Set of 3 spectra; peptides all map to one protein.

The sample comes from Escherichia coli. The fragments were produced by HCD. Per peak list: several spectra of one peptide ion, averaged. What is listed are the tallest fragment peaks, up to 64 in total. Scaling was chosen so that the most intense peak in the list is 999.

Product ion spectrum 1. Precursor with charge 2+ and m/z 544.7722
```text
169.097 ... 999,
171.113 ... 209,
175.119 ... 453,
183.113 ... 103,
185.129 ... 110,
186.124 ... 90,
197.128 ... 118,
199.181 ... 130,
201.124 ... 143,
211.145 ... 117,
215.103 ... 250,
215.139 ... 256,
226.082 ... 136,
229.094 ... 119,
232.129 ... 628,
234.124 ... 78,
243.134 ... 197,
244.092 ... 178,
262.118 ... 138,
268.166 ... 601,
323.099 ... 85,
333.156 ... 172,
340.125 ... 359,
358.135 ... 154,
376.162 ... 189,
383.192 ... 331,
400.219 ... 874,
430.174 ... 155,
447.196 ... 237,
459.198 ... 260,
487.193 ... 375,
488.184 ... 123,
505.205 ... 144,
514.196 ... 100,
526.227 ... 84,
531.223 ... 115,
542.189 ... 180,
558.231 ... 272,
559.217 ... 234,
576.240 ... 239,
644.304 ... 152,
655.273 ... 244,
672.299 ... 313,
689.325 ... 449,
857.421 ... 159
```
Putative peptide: ENNFALPAVN (0.99)
Annotated peaks: 169.097 [internal-PA] | 171.113 [internal-AV] | 185.129 [internal-AL] | 211.145 [internal-LP] | 215.103 [y_2-NH3] | 226.082 [b_2-H2O] | 229.094 [internal-NN] | 232.129 [y_2] | 234.124 [internal-NF-CO] | 244.092 [b_2] | 262.118 [internal-NF] | 268.166 [internal-PAV] | 333.156 [internal-NFA] | 340.125 [b_3-H2O] | 358.135 [b_3] | 376.162 [internal-NNF] | 383.192 [y_4-NH3] | 400.219 [y_4] | 447.196 [internal-NNFA] | 487.193 [b_4-H2O] | 505.205 [b_4] | 558.231 [b_5-H2O] | 559.217 [b_5-NH3] | 576.240 [b_5] | 672.299 [b_6-NH3] | 689.325 [b_6] | 857.421 [b_8]

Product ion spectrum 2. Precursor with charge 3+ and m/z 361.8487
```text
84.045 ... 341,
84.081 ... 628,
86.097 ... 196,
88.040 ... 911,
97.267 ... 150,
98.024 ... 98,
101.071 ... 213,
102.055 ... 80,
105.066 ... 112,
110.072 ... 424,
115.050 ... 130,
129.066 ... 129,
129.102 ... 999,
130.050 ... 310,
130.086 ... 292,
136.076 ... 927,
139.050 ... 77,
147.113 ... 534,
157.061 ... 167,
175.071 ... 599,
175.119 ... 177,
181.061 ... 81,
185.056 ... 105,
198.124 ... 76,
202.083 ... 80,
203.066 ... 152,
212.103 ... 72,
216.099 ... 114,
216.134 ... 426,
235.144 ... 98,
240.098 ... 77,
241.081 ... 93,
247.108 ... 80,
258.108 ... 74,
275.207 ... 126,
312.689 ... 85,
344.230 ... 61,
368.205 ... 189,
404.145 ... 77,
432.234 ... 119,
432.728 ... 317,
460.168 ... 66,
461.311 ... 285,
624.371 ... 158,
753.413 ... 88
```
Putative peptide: DSQEYVSKK (0.99)
Annotated peaks: 84.045 [immonium E-H2O] | 84.081 [immonium K-NH3] | 88.040 [a_1] | 101.071 [immonium Q] | 102.055 [immonium E] | 129.102 [y_1-H2O] | 130.086 [y_1-NH3] | 136.076 [immonium Y] | 147.113 [y_1] | 175.071 [a_2] | 185.056 [b_2-H2O] | 198.124 [internal-SK-H2O] | 203.066 [b_2] | 216.099 [internal-SQ] | 216.134 [internal-SK] | 240.098 [internal-QE-H2O] | 258.108 [internal-QE] | 275.207 [y_2] | 312.689 [y_5++] | 344.230 [y_3-H2O] | 368.205 [y_6-H2O++] | 432.234 [y_7-H2O++] | 432.728 [y_7-NH3++] | 460.168 [b_4] | 461.311 [y_4] | 624.371 [y_5] | 753.413 [y_6]

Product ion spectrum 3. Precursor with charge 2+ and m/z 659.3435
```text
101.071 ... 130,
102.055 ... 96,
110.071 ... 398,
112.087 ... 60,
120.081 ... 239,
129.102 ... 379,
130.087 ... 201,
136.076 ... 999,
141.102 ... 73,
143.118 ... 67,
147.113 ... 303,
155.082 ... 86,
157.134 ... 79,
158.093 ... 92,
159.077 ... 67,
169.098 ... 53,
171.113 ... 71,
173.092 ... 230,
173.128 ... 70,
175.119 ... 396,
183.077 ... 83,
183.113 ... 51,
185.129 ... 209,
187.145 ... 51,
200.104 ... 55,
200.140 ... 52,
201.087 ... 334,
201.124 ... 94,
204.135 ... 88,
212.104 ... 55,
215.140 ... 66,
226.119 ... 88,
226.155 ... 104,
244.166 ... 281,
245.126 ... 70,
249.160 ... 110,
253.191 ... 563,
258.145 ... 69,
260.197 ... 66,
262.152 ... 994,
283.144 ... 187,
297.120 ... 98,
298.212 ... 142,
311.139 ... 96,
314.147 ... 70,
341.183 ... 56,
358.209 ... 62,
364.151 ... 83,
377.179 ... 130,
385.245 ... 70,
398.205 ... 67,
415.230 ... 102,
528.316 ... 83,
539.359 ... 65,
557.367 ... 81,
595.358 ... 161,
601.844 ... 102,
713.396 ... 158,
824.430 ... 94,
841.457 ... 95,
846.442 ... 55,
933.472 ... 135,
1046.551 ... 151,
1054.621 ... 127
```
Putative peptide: EAYLQGQLGNPK (0.99)
Annotated peaks: 101.071 [immonium Q] | 102.055 [a_1] | 129.102 [y_1-H2O] | 130.087 [y_1-NH3] | 136.076 [immonium Y] | 147.113 [y_1] | 173.092 [a_2] | 183.077 [b_2-H2O] | 201.087 [b_2] | 226.155 [y_2-H2O] | 244.166 [y_2] | 314.147 [internal-QGQ] | 341.183 [y_3-NH3] | 358.209 [y_3] | 364.151 [b_3] | 398.205 [y_4-NH3] | 415.230 [y_4] | 528.316 [y_5] | 713.396 [y_7] | 824.430 [y_8-NH3] | 841.457 [y_8]

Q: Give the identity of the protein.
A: Fructose-bisphosphate aldolase class 2 (fbaA, P0AB71).

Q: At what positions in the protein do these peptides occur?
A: ENNFALPAVN (27-36), DSQEYVSKK (244-252), EAYLQGQLGNPK (308-319).

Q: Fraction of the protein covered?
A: Sequence coverage is 9% (31 of 359 residues).